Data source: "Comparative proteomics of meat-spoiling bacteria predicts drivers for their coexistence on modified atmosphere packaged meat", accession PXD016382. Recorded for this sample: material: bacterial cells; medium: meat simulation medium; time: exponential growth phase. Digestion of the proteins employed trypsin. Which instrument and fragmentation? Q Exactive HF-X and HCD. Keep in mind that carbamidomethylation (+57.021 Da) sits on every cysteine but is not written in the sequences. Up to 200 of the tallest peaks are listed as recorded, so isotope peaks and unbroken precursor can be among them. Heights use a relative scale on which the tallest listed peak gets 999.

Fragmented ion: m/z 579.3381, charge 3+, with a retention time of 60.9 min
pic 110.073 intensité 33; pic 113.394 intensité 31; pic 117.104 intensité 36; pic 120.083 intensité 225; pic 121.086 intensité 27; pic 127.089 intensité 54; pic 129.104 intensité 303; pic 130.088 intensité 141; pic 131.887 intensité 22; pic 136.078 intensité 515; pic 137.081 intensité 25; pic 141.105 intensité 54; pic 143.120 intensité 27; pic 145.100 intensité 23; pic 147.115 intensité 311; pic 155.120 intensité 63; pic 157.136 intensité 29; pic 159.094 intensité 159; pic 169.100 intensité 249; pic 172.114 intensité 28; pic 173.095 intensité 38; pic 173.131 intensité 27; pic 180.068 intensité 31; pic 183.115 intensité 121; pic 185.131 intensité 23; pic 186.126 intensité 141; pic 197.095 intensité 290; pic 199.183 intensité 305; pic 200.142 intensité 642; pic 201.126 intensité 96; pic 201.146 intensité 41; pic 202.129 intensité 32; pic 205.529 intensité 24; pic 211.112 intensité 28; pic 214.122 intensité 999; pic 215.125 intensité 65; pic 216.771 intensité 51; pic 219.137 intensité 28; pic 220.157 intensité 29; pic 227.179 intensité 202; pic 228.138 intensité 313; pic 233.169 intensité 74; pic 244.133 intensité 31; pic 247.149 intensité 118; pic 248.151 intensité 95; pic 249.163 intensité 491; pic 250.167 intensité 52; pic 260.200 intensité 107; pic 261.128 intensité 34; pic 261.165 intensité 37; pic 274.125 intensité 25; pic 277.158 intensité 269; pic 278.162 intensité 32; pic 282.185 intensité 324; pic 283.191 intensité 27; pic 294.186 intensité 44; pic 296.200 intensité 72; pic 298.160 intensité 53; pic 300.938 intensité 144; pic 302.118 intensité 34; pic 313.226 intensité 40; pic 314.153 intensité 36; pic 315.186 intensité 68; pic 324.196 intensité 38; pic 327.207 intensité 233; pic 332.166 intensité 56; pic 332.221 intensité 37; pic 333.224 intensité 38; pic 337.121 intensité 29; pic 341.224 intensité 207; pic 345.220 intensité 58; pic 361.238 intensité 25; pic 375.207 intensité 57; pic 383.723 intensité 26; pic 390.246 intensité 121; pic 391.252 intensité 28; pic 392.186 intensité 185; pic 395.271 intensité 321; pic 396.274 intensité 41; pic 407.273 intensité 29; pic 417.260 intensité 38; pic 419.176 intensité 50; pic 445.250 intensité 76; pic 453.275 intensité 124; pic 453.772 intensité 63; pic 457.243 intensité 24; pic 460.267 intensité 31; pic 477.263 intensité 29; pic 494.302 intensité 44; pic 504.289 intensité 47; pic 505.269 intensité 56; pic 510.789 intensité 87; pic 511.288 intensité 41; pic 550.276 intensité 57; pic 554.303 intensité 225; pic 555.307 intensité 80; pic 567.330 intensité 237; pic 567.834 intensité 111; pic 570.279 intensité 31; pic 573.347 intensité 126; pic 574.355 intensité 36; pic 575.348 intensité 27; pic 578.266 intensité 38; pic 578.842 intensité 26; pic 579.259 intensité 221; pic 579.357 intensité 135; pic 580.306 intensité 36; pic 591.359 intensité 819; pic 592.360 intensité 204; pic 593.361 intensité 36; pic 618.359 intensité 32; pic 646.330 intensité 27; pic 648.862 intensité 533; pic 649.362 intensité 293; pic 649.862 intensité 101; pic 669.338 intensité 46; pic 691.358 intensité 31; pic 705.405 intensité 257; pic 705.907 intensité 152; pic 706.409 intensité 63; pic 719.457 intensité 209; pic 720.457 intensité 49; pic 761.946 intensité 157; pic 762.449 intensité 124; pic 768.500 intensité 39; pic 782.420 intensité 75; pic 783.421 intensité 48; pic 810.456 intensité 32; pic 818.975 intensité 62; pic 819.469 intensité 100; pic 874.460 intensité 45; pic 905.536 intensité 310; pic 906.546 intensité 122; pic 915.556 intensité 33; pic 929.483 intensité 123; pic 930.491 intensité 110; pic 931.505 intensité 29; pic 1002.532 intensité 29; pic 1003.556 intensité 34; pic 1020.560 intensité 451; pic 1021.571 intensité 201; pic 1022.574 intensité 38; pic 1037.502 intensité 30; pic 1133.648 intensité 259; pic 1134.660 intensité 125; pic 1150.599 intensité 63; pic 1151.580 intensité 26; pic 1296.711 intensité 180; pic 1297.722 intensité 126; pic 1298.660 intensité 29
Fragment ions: 214.12 (b2), 591.36 (y5), 200.14 (internal-NL-CO), 648.86 (y10^2), 136.08 (immonium Y), 249.16 (internal-LY-CO), 1020.56 (y8), 228.14 (internal-NL), 147.12 (y1), 905.54 (y7), 199.18 (internal-LL-CO), 129.10 (y1-H2O), 649.36 (y10^2 M+1), 197.10 (b2-NH3), 277.16 (internal-LY), 1133.65 (y9), 705.41 (y11^2), 567.33 (y9^2), 327.21 (b3), 120.08 (immonium F), 719.46 (y6), 341.22 (internal-NLL), 592.36 (y5 M+1), 227.18 (internal-LL), 1021.57 (y8 M+1), 392.19 (internal-YLD), 1296.71 (y10), 159.09 (immonium W), 761.95 (y12^2), 705.91 (y11^2 M+1), 130.09 (y1-NH3), 186.13 (a2), 1297.72 (y10 M+1), 573.35 (y5-H2O), 1134.66 (y9 M+1), 453.28 (y7^2), 762.45 (y12^2 M+1), 906.55 (y7 M+1), 390.25 (y3-NH3), 567.83 (y9^2 M+1), 260.20 (y2), 649.86 (y10^2 M+2), 510.79 (y8^2), 445.25 (internal-PSFL), 233.17 (internal-FL-CO), 315.19 (internal-WK), 215.13 (b2 M+1), 706.41 (y11^2 M+2), 453.77 (y7^2 M+1), 818.98 (y13^2), 332.17 (internal-PSF), 505.27 (internal-LYLD), 250.17 (internal-LY-CO M+1), 720.46 (y6 M+1), 504.29 (internal-NLLY), 494.30 (y4), 201.15 (internal-NL-CO M+1), 511.29 (y8^2 M+1), 578.27 (internal-YLDW), 1022.57 (y8 M+2), 261.17 (internal-FL), 314.15 (internal-PSF-H2O), 593.36 (y5 M+2), 574.36 (y5-H2O M+1), 302.12 (internal-DW), 810.46 (y13-NH3^2), 278.16 (internal-LY M+1), 407.27 (y3), 391.25 (y3-NH3 M+1), 121.09 (immonium F M+1), 274.13 (internal-DW-CO), 137.08 (immonium Y M+1)
Likeliest peptide: VNLLYLDWKPSFLK
Confidence: 99%
Modifications: none
Explained intensity: 73%
Bond coverage: 13 of 13
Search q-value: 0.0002
Order not shown by the fragments: none